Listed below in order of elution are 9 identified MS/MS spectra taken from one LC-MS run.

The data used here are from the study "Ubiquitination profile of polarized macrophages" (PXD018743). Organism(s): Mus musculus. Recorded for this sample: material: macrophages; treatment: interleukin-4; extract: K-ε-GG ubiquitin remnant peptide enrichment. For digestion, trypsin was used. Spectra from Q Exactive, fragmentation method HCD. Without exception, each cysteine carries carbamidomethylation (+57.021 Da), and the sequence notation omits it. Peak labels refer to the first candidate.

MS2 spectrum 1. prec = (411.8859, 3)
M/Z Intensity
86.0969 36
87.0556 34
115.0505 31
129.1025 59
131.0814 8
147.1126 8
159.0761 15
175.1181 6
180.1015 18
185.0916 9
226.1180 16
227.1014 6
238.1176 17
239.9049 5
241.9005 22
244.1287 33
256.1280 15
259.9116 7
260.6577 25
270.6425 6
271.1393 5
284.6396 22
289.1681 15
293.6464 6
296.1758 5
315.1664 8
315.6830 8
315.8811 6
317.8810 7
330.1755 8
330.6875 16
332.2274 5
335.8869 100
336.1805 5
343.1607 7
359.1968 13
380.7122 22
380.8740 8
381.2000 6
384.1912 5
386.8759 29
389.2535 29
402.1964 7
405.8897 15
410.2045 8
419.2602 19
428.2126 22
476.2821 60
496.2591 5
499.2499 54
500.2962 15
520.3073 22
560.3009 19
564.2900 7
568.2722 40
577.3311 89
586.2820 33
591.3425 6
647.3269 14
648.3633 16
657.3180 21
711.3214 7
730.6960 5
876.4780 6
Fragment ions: [(147.11, "y1"), (389.25, "y2"), (476.28, "y3"), (577.33, "y4"), (289.17, "y4 2+"), (648.36, "y5"), (244.13, "b2"), (428.21, "b4"), (499.25, "b5"), (586.28, "b6"), (293.65, "b6 2+"), (657.32, "b7"), (129.10, "y1-H2O"), (560.30, "y4-NH3"), (315.68, "y5-H2O 2+"), (359.20, "y6-H2O 2+"), (226.12, "b2-H2O"), (227.10, "b2-NH3"), (410.20, "b4-H2O"), (568.27, "b6-H2O"), (284.64, "b6-H2O 2+"), (131.08, "internal SA-CO"), (159.08, "internal SA"), (185.09, "internal PS"), (238.12, "internal PSA-H2O"), (256.13, "internal PSA"), (330.18, "internal SK(+114.04)"), (343.16, "internal PSAS")]
Candidate: KDPSASATSK(+114.04)K (95%) / KDPSASATSKK(+114.04) (5%)
Elemental formula: C50H88N16O20

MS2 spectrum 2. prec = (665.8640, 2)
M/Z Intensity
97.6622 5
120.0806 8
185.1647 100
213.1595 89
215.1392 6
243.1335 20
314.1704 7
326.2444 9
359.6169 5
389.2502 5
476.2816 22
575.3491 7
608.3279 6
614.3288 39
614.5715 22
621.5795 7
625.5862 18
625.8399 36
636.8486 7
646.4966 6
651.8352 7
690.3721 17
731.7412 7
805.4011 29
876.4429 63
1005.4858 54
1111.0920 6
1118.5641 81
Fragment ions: [(389.25, "y2"), (476.28, "y3"), (575.35, "y4"), (690.37, "y5"), (805.40, "y6"), (876.44, "y7"), (1005.49, "y8"), (1118.56, "y9"), (213.16, "b2"), (326.24, "b3"), (185.16, "a2"), (215.14, "internal LE-CO"), (243.13, "internal LE"), (314.17, "internal LEA")]
Candidate: IVLEADDVSK(+114.04)K (95%)
Elemental formula: C57H99N15O21

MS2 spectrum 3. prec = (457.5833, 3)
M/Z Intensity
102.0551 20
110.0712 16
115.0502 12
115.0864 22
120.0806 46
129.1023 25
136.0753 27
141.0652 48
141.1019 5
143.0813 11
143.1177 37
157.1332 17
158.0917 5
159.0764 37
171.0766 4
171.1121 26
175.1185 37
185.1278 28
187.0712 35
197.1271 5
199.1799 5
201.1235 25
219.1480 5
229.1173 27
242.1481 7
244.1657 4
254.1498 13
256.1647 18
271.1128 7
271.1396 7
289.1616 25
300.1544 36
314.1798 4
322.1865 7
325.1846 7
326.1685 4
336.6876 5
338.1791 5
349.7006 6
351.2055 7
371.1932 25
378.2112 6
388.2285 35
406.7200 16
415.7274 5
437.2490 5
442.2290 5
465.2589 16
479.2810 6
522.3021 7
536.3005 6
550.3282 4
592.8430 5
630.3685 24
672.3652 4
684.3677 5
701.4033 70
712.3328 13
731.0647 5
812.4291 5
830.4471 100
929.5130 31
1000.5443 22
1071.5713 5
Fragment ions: [(175.12, "y1"), (289.16, "y2"), (388.23, "y3"), (630.37, "y4"), (701.40, "y5"), (351.21, "y5 2+"), (830.45, "y6"), (415.73, "y6 2+"), (929.51, "y7"), (465.26, "y7 2+"), (1000.54, "y8"), (536.30, "y9 2+"), (592.84, "y10 2+"), (187.07, "b2"), (300.15, "b3"), (371.19, "b4"), (442.23, "b5"), (158.09, "y1-NH3"), (812.43, "y6-H2O"), (406.72, "y6-H2O 2+"), (159.08, "a2"), (115.09, "internal AA-CO"), (143.08, "internal AA"), (143.12, "internal AV-CO"), (157.13, "internal LA-CO"), (171.11, "internal AV"), (185.13, "internal LA"), (201.12, "internal DL-CO"), (229.12, "internal DL"), (242.15, "internal AAV"), (256.16, "internal LAA"), (314.18, "internal AK(+114.04)"), (102.06, "immonium E")]
Candidate: ADLAAVEAK(+114.04)VNR (99%)
Elemental formula: C57H99N19O20

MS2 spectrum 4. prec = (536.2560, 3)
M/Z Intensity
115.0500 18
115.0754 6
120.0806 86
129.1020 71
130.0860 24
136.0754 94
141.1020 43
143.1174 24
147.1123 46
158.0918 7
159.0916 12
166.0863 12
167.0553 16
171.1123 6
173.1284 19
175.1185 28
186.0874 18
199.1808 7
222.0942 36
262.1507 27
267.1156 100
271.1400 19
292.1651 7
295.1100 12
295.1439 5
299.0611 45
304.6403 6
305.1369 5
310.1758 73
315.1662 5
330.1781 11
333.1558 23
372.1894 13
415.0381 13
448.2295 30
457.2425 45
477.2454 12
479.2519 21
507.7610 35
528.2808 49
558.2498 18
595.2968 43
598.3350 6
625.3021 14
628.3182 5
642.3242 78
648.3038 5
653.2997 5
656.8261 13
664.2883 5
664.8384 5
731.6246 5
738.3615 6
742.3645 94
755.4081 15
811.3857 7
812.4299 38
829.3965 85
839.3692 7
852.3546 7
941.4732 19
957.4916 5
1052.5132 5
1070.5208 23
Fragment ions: [(147.11, "y1"), (310.18, "y2"), (457.24, "y3"), (528.28, "y4"), (642.32, "y5"), (755.41, "y6"), (812.43, "y7"), (941.47, "y8"), (1070.52, "y9"), (656.83, "y10 2+"), (738.36, "y11 2+"), (295.11, "b2"), (852.35, "b6"), (129.10, "y1-H2O"), (130.09, "y1-NH3"), (292.17, "y2-H2O"), (625.30, "y5-NH3"), (1052.51, "y9-H2O"), (267.12, "a2"), (143.12, "internal GL-CO"), (158.09, "internal NA-CO"), (171.11, "internal GL"), (186.09, "internal NA"), (333.16, "internal NAF"), (372.19, "internal K(+114.04)E"), (558.25, "internal K(+114.04)EEG"), (664.29, "internal YK(+114.04)EE"), (120.08, "immonium F"), (136.08, "immonium Y")]
Candidate: MYK(+114.04)EEGLNAFYK (99%)
Elemental formula: C73H107N17O22S

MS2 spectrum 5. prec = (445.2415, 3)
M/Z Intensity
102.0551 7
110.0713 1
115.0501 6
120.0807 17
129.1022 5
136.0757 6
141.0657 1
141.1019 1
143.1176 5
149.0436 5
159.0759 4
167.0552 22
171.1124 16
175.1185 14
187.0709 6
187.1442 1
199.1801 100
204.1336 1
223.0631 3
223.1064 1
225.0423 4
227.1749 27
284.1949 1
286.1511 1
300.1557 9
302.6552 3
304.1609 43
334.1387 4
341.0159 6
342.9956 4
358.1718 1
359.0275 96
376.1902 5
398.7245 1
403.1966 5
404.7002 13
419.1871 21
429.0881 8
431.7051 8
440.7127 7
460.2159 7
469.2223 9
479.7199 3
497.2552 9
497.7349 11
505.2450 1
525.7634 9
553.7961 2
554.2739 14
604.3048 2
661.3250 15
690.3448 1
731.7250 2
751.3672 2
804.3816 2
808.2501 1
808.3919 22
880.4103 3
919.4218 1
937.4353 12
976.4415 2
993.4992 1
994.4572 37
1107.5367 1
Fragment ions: [(175.12, "y1"), (304.16, "y2"), (419.19, "y3"), (661.33, "y4"), (808.39, "y5"), (404.70, "y5 2+"), (937.44, "y6"), (469.22, "y6 2+"), (994.46, "y7"), (497.73, "y7 2+"), (1107.54, "y8"), (554.27, "y8 2+"), (227.17, "b2"), (286.15, "y2-H2O"), (919.42, "y6-H2O"), (460.22, "y6-H2O 2+"), (976.44, "y7-H2O"), (199.18, "a2"), (143.12, "internal LG-CO"), (159.08, "internal GE-CO"), (171.11, "internal LG"), (187.07, "internal GE"), (284.19, "internal ILG"), (300.16, "internal LGE"), (334.14, "internal GEF"), (358.17, "internal K(+114.04)D"), (102.06, "immonium E"), (120.08, "immonium F")]
Candidate: LILGEFK(+114.04)DER (99%)
Elemental formula: C59H96N16O19

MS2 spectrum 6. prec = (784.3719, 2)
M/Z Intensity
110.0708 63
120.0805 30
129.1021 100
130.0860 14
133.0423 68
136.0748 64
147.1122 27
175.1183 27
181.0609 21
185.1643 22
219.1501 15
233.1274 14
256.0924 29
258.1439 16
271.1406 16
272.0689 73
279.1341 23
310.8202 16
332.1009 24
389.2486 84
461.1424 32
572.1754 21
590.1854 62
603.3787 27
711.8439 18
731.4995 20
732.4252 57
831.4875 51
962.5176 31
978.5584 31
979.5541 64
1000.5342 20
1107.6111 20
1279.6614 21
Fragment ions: [(147.11, "y1"), (389.25, "y2"), (603.38, "y4"), (732.43, "y5"), (831.49, "y6"), (978.56, "y7"), (461.14, "b4"), (590.19, "b5"), (129.10, "y1-H2O"), (130.09, "y1-NH3"), (272.07, "b2-H2O"), (572.18, "b5-H2O"), (332.10, "internal CGN"), (120.08, "immonium F"), (133.04, "immonium C(cam)")]
Candidate: (+42.01)-SCGNEFVETLK(+114.04)K (99%)
Elemental formula: C66H106N18O24S

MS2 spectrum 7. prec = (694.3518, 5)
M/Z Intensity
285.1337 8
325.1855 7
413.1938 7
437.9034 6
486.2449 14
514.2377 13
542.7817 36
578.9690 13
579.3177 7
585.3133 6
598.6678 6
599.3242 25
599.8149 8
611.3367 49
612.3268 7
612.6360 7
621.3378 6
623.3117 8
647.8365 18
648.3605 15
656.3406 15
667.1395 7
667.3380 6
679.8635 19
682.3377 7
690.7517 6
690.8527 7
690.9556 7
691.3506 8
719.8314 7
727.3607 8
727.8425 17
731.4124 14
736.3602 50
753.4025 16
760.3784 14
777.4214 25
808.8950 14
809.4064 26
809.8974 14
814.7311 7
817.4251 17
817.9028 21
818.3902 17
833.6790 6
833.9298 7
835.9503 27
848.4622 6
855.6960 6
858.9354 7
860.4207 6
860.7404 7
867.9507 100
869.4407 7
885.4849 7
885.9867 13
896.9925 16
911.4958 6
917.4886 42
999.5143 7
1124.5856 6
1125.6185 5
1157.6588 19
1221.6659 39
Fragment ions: [(777.42, "y6"), (1221.67, "y10"), (611.34, "y10 2+"), (679.86, "y11 2+"), (753.40, "y12 2+"), (817.43, "y13 2+"), (867.95, "y14 2+"), (578.97, "y14 3+"), (917.49, "y15 2+"), (760.38, "b7"), (486.24, "b9 2+"), (542.78, "b10 2+"), (599.32, "b11 2+"), (656.34, "b12 2+"), (437.90, "b12 3+"), (736.36, "b13 2+"), (817.90, "b14 2+"), (835.95, "y14-CH4SO 2+"), (858.94, "y14-H2O 2+"), (885.48, "y15-CH4SO 2+"), (647.84, "b12-NH3 2+"), (727.36, "b13-H2O 2+"), (727.84, "b13-NH3 2+"), (808.90, "b14-H2O 2+"), (690.75, "precursor-H2O 5+"), (690.96, "precursor-NH3 5+"), (285.13, "internal FH"), (325.19, "internal PNI"), (413.19, "internal QFH"), (514.24, "internal TQFH"), (623.31, "internal PPENGK"), (885.99, "y15-CH4SO 2+ M+1")]
Candidate: HPPENGKPNILNCYVTQFHPPHIEIQM(+15.99)LK (90%)
Elemental formula: C156H239N43O43S2

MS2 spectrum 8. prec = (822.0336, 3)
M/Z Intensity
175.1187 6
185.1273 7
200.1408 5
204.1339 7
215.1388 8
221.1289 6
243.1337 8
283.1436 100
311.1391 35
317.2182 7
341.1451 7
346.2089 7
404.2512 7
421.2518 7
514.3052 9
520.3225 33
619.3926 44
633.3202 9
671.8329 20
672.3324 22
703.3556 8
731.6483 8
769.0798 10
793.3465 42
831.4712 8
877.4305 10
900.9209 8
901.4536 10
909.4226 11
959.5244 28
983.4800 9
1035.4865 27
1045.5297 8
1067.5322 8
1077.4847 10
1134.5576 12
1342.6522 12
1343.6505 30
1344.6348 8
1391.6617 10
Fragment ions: [(346.21, "y3"), (633.32, "y6"), (793.35, "y7"), (1035.49, "y8"), (1134.56, "y9"), (1391.66, "y11"), (1077.48, "y17 2+"), (311.14, "b2"), (283.14, "a2")]
Candidate: YFFGENWEEQVK(+114.04)CSEAAQK (90%)
Elemental formula: C109H154N28O36S

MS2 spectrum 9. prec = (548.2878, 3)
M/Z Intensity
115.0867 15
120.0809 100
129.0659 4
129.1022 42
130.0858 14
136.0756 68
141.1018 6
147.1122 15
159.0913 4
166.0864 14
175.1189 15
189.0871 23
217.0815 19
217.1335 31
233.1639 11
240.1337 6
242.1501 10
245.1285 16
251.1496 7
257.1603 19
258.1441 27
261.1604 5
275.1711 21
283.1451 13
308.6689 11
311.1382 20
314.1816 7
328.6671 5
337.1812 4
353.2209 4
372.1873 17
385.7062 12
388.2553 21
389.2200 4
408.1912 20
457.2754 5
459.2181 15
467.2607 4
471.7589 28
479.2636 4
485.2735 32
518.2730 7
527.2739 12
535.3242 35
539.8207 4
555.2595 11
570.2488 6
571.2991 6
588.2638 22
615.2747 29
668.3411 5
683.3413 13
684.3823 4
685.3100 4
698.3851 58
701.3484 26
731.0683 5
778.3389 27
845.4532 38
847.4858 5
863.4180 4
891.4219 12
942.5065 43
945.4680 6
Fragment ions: [(147.11, "y1"), (275.17, "y2"), (388.26, "y3"), (535.32, "y4"), (698.39, "y5"), (845.45, "y6"), (942.51, "y7"), (471.76, "y7 2+"), (217.08, "b2"), (459.22, "b3"), (588.26, "b4"), (701.35, "b5"), (945.47, "b7"), (129.10, "y1-H2O"), (130.09, "y1-NH3"), (257.16, "y2-H2O"), (258.14, "y2-NH3"), (570.25, "b4-H2O"), (683.34, "b5-H2O"), (189.09, "a2"), (217.13, "internal PF-CO"), (233.16, "internal FL-CO"), (242.15, "internal LQ"), (245.13, "internal PF"), (261.16, "internal FL"), (283.15, "internal FY-CO"), (311.14, "internal FY"), (372.19, "internal EK(+114.04)"), (389.22, "internal FLQ"), (408.19, "internal PFY"), (467.26, "internal K(+114.04)EL-H2O"), (485.27, "internal K(+114.04)EL"), (555.26, "internal PFYF"), (668.34, "internal PFYFL"), (120.08, "immonium F"), (136.08, "immonium Y")]
Candidate: SEK(+114.04)ELPFYFLQK (99%)
Elemental formula: C78H115N17O22